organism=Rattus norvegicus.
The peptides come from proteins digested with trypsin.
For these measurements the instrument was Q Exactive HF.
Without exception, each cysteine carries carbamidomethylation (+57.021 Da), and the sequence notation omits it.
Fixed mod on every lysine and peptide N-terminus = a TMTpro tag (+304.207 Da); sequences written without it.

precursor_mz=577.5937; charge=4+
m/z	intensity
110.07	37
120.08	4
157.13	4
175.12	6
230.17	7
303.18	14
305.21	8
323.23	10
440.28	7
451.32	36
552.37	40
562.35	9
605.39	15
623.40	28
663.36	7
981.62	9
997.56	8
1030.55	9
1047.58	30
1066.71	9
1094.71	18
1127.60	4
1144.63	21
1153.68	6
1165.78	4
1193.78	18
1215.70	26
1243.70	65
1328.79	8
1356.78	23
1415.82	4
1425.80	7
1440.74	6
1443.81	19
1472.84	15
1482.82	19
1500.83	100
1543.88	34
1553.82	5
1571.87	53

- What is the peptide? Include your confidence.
  TQELRDPVLSGAIATK [0.99]

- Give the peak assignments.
  1500.83 [b(11)+], 1243.70 [b(8)+], 1571.87 [b(12)+], 552.37 [y(2)+], 451.32 [y(1)+], 1543.88 [a(12)+], 1047.58 [b(6)+], 623.40 [y(3)+], 1215.70 [a(8)+], 1356.78 [b(9)+], 1144.63 [b(7)+], 1443.81 [b(10)+], 1482.82 [b(11)-H2O+], 605.39 [y(3)-H2O+], 1472.84 [a(11)+], 1030.55 [b(6)-NH3+], 1328.79 [a(9)+], 305.21 [whole tag], 663.36 [b(3)+], 1425.80 [b(10)-H2O+], 1415.82 [a(10)+], 1127.60 [b(7)-NH3+]